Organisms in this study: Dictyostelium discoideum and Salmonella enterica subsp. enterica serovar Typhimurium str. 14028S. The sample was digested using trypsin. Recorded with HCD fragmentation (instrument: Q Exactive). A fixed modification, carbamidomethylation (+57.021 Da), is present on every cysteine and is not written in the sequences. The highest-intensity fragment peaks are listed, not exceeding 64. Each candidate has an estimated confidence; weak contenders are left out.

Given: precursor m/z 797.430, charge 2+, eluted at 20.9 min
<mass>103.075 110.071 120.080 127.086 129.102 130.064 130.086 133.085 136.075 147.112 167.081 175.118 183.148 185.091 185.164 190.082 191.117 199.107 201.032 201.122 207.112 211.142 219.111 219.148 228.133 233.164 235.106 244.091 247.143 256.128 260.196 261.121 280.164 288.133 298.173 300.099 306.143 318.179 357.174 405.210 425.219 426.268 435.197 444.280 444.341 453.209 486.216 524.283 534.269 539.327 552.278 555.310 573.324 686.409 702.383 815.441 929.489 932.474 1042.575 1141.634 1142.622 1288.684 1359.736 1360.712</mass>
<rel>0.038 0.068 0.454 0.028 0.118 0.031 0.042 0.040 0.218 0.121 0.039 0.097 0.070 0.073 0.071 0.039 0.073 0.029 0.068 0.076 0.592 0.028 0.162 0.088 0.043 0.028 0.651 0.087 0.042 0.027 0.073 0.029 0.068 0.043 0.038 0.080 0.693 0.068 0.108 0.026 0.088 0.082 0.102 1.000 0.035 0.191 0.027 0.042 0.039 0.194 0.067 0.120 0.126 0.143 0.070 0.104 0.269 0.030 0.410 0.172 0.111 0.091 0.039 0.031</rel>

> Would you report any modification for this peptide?
No, there is none to report.

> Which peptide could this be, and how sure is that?
SFAFVINELEPSLK (99%)

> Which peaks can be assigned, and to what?
120.080: imm F, 129.102: y_1-H2O, 130.086: y_1-NH3, 147.112: y_1, 167.081: internal PS-H2O, 185.091: internal PS, 191.117: internal FA-CO, 201.122: internal SL, 207.112: a_2, 219.111: internal FA, 219.148: internal FV-CO, 228.133: internal IN, 235.106: b_2, 244.091: internal NE, 247.143: internal FV, 260.196: y_2, 280.164: internal PSL-H2O, 288.133: b_3-H2O, 298.173: internal PSL, 306.143: b_3, 318.179: internal AFV, 357.174: internal INE, 425.219: a_4, 426.268: y_4-H2O, 435.197: b_4-H2O, 444.280: y_4, 453.209: b_4, 486.216: internal NELE, 524.283: a_5, 534.269: b_5-H2O, 552.278: b_5, 555.310: y_5-H2O, 573.324: y_5, 686.409: y_6, 815.441: y_7, 929.489: y_8, 1042.575: y_9, 1141.634: y_10, 1288.684: y_11, 1359.736: y_12

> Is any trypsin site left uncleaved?
None present.

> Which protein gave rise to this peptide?
Squalene synthase (fdfT, Q54DR1, Dictyostelium discoideum), residues 51 to 64.

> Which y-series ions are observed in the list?
y1, y2, y4, y5, y6, y7, y8, y9, y10, y11 and y12.